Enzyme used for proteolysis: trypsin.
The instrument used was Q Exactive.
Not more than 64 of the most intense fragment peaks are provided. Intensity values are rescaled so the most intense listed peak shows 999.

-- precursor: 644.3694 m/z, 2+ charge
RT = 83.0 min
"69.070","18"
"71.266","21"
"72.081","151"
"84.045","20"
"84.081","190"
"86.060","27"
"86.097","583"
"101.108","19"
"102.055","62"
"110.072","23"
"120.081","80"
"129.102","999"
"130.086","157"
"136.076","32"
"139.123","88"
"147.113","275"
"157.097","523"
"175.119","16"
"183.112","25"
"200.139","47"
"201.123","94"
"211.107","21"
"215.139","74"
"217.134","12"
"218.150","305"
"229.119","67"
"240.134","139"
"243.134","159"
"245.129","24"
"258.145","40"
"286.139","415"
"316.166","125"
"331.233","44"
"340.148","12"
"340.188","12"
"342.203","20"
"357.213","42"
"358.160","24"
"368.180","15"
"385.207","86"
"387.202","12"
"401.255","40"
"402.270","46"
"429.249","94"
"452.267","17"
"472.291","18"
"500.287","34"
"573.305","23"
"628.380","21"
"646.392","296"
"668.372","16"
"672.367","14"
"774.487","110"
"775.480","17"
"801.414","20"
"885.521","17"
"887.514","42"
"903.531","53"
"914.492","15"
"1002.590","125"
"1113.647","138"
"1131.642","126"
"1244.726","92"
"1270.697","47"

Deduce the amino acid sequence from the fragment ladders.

The neutral mass of the precursor (m/z 644.3694, 2+) is 1286.724 Da.

y series, read from the C-terminus, starting from water plus a proton (19.018):
y1 147.113: +128.095 = K
y2 218.150: +71.037 = A
y3 331.233: +113.083 = L/I
y4 402.270: +71.037 = A
y6 646.392: +244.122 = perhaps F + P, or L/I + M (order unknown)
y7 774.487: +128.095 = K
y8 903.531: +129.044 = E
y9 1002.590: +99.059 = V
y10 1131.642: +129.052 = E
Taking the last y ion from MH+ leaves 156.09 = perhaps R, or G + V (order unknown)

b ions read from the N-terminal end; the starting point is a proton (1.007):
b(n) 157.097: +156.090 = perhaps R, or G + V (order unknown)
b(n) 286.139: +129.042 = E
b(n) 385.207: +99.068 = V

These steps get as far as [156.090]EVEK[244.122]ALAK, leaving the gaps open. Each L may be isoleucine.

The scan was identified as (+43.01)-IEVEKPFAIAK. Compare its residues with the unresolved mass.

(+43.01)-I weighs 156.090, for the gap of 156.090.
PF weighs 244.121, for the gap of 244.122.
Calculated mass 1286.723 Da; observed 1286.724 Da.

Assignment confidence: 0.90
Ion assignments:
y1	147.113
y2	218.150
y3	331.233
y4	402.270
y6	646.392
y7	774.487
y8	903.531
y8++	452.267
y9	1002.590
y10	1131.642
b1	157.097
b2	286.139
b3	385.207
y1-NH3	130.086
y2-H2O	200.139
y2-NH3	201.123
y8-H2O	885.521
a1	129.102
a2	258.145
a3	357.213
int(EV-H2O)	211.107
int(PF-CO)	217.134
int(EV)	229.119
int(PF)	245.129
int(PFA)	316.166
int(EVE-H2O)	340.148
int(EVE)	358.160
int(PFAI)	429.249
int(PFAIA)	500.287
Imm-V	72.081
Imm-E-H2O	84.045
Imm-K-NH3	84.081
Imm-L/I	86.097
Imm-K	101.108
Imm-E	102.055
Imm-F	120.081